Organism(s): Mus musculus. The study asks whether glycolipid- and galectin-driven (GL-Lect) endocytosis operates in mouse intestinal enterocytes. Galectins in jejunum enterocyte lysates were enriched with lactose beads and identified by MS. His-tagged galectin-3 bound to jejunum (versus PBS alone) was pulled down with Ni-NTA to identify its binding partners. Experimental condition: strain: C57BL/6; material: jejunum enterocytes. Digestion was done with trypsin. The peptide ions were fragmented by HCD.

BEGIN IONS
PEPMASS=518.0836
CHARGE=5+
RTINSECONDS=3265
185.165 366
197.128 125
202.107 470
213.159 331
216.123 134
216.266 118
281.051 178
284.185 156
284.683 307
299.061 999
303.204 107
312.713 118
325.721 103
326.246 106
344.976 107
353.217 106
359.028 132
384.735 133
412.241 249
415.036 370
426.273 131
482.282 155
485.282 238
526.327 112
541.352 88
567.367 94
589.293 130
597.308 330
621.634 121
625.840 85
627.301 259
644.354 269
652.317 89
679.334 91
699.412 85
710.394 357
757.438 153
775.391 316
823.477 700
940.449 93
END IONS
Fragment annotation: 644.35 is y5+ | 757.44 is y6+ | 775.39 is y13++ | 589.29 is y15+++ | 940.45 is y16++ | 627.30 is y16+++ | 679.33 is y18+++ | 710.39 is b13++
Peptide: LKPVIGVNTDPERSEGHLC(cam)LPVR (0.90)
PTMs: carbamidomethylation on C19
Protein match: NAD kinase 2, mitochondrial (Nadk2, Q8C5H8)
Residues: 163-185
Organism: Mus musculus
Measured neutral mass: 2585.382 Da
Residues the ladder does not order: L1-I5, G6-V7, T9-D10, P11-R13, S14-H17, C19-R23